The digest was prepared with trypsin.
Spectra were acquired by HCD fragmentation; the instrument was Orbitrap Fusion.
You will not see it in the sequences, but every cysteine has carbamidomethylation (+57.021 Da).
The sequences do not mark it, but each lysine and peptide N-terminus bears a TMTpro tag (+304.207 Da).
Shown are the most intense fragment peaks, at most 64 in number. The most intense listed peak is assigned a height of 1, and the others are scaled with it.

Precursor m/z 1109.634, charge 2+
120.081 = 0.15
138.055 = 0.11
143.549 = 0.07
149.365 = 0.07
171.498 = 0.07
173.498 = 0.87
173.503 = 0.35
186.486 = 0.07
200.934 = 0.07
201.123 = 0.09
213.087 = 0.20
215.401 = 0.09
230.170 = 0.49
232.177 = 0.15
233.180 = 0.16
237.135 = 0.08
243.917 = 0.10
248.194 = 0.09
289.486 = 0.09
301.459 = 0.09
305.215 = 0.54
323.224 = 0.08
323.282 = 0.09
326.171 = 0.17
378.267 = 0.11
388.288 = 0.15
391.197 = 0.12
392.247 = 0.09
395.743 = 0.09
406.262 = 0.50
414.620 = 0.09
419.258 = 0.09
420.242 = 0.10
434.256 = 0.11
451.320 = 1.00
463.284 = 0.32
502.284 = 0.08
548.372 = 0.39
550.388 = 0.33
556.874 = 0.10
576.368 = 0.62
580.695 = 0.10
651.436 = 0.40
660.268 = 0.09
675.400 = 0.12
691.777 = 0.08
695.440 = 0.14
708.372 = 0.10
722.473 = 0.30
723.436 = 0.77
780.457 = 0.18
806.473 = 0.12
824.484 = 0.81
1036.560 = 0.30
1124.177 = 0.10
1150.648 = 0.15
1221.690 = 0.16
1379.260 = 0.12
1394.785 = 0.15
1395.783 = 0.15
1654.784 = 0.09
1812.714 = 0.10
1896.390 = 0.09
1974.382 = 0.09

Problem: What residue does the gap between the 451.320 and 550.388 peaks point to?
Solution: The match is valine (V): gap 99.068, residue mass 99.068.

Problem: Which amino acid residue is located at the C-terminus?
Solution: Lysine (K).

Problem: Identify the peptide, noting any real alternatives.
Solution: TGLFTPDLAFEATVK
Estimated probability: 99%

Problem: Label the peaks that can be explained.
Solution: 451.320 = y1; 824.484 = b5; 723.436 = b4; 576.368 = b3; 305.215 = whole tag; 406.262 = b1; 651.436 = y3; 548.372 = a3; 550.388 = y2; 463.284 = b2; 1036.560 = b7; 722.473 = y4; 213.087 = internal PD; 326.171 = internal PDL; 1395.783 = y10 isotope; 120.081 = imm(F); 1394.785 = y10; 695.440 = a4; 806.473 = b5-H2O; 378.267 = a1; 201.123 = internal TV

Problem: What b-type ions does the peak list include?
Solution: b1, b2, b3, b4, b5 and b7.

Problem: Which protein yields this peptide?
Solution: Dynamin-1 (Dnm1, P21575), residues 400 to 414 (other genes whose proteins hold it: 1).

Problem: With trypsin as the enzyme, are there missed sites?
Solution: It has none.